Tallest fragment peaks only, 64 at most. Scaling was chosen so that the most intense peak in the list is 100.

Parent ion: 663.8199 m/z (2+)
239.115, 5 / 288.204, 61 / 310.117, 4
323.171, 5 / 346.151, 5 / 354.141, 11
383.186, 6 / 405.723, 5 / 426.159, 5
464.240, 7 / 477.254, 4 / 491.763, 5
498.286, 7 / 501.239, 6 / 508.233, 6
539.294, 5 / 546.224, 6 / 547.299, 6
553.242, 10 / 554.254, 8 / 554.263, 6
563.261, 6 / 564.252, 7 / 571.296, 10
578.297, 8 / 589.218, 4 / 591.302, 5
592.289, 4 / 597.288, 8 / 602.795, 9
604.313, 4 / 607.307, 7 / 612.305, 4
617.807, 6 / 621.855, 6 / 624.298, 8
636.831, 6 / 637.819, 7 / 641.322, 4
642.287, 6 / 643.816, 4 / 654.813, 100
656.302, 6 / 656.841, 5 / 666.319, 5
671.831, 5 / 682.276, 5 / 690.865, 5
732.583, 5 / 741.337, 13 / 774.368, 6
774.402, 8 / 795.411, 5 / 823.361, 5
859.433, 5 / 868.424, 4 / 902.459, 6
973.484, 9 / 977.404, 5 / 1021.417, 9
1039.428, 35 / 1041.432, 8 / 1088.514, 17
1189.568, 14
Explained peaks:
ion	m/z
prec-H2O++	654.813
y(2)	288.204
b(9)	1039.428
y(9)	1088.514
y(10)	1189.568
b(3)	354.141
b(5)	553.242
y(8)	973.484
b(9)-H2O	1021.417
y(6)	774.402
y(7)	902.459
b(6)	682.276
b(2)	239.115
ID: HTDAQEELDIR
ID confidence: 99%
Modified residues: none
Formula: C54H87N17O22
Mass error: +3.1 ppm
Cleavages seen: 7 of 10
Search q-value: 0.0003
Order not fixed by the main ion series: E7-D9, I10-R11

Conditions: The sample under study is from Phocaeicola dorei CL02T00C15. Experimental condition: strain: CL02T00C15; medium: SAB+ broth. Cleaved with trypsin. The mass spectrometer was timsTOF Pro.